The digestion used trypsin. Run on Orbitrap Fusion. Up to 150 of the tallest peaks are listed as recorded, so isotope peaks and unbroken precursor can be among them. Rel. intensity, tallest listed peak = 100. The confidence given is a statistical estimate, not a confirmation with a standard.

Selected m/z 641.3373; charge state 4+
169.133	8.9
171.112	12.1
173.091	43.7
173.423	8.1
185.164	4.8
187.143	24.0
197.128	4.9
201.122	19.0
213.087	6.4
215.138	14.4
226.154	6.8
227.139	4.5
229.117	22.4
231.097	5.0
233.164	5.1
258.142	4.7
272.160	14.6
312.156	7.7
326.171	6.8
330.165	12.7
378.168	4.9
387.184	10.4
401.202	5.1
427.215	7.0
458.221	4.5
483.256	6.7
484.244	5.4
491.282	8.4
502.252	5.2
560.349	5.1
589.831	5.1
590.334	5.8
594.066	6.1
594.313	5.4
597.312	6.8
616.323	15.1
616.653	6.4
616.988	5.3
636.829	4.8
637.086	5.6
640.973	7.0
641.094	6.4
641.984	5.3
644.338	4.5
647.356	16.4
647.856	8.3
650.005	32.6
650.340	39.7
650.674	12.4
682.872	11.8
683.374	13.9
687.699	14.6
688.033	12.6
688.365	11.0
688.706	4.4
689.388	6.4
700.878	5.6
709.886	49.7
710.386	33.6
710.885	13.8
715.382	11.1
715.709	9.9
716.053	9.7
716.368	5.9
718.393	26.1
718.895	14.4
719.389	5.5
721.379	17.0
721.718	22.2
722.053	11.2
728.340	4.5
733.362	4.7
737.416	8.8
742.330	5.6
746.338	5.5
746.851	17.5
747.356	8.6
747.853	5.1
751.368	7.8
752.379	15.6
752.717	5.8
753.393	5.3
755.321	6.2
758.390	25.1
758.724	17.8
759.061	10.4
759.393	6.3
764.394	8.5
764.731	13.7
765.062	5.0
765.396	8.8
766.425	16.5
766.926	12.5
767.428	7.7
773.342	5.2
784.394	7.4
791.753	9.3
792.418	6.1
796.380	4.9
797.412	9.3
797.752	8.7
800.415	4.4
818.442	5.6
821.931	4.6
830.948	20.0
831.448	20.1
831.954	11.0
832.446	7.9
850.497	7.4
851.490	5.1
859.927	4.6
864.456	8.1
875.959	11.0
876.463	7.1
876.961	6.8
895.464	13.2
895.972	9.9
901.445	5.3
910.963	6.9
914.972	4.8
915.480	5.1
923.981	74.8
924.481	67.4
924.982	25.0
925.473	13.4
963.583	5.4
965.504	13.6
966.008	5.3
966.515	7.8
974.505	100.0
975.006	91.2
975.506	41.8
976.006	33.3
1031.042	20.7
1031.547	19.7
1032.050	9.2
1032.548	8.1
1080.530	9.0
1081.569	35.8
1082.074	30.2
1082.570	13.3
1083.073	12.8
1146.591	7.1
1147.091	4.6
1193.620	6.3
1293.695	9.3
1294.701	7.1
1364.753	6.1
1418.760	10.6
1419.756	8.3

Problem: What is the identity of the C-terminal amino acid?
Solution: K (lysine).

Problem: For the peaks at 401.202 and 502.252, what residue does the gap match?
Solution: The gap amounts to 101.050; the matching residue is threonine (T) at residue mass 101.048.

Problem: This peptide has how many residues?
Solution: 23 residues.

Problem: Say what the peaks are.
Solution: y5 (560.349) | y6 (689.388) | y7 (818.442) | y8 (965.504) | y8++ (483.256) | y9 (1080.530) | y10 (1193.620) | y10++ (597.312) | y12 (1418.760) | y12++ (709.886) | y13++ (766.425) | y14++ (830.948) | y15++ (895.464) | y16++ (923.981) | y16+++ (616.323) | y17++ (974.505) | y17+++ (650.005) | y18++ (1031.042) | y18+++ (687.699) | y19++ (1081.569) | y19+++ (721.379) | y20+++ (764.394) | y21+++ (797.412) | b2 (173.091) | b3 (272.160) | b4 (401.202) | b5 (502.252) | y7-H2O (800.415) | y12-H2O++ (700.878) | y16-H2O++ (914.972) | b5-H2O (484.244) | precursor-H2O++++ (636.829) | precursor-NH3++++ (637.086) | int AV (171.112) | int TL-CO (187.143) | int TL-H2O (197.128) | int VE-CO (201.122) | int ET-H2O (213.087) | int TL (215.138) | int PK (226.154) | int VE (229.117) | int ET (231.097) | int VET-H2O (312.156) | int VET (330.165) | y16+++ isotope (616.653) | y16+++ 2nd isotope (616.988) | y17+++ isotope (650.340) | y17+++ 2nd isotope (650.674) | y18+++ isotope (688.033) | y18+++ 2nd isotope (688.365) | y12++ isotope (710.386) | y12++ 2nd isotope (710.885) | y19+++ isotope (721.718) | y19+++ 2nd isotope (722.053) | y20+++ isotope (764.731) | y20+++ 2nd isotope (765.062) | y20+++ 3rd isotope (765.396) | y13++ isotope (766.926) | y13++ 2nd isotope (767.428) | y21+++ isotope (797.752) | y14++ isotope (831.448) | y14++ 2nd isotope (831.954) | y15++ isotope (895.972) | y16-H2O++ isotope (915.480) | y16++ isotope (924.481) | y16++ 2nd isotope (924.982) | y8 isotope (966.515) | y17++ isotope (975.006) | y17++ 2nd isotope (975.506) | y17++ 3rd isotope (976.006) | y18++ isotope (1031.547) | y18++ 2nd isotope (1032.050) | y18++ 3rd isotope (1032.548) | y19++ isotope (1082.074) | y19++ 2nd isotope (1082.570) | y19++ 3rd isotope (1083.073) | y12 isotope (1419.756)

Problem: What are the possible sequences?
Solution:
1. TAVETLTGEELPKLDFEEVRGTK	0.99

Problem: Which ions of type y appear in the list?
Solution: y5, y6, y7, y8, y9, y10, y12, y13, y14, y15, y16, y17, y18, y19, y20 and y21.

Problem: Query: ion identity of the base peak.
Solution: Peak m/z 974.505 -> y17++: the last 17 residues (TGEELPKLDFEEVRGTK), charge 2+.

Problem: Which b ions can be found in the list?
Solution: b2, b3, b4 and b5.

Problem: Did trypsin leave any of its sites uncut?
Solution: 2, C-terminal to K13 and R20.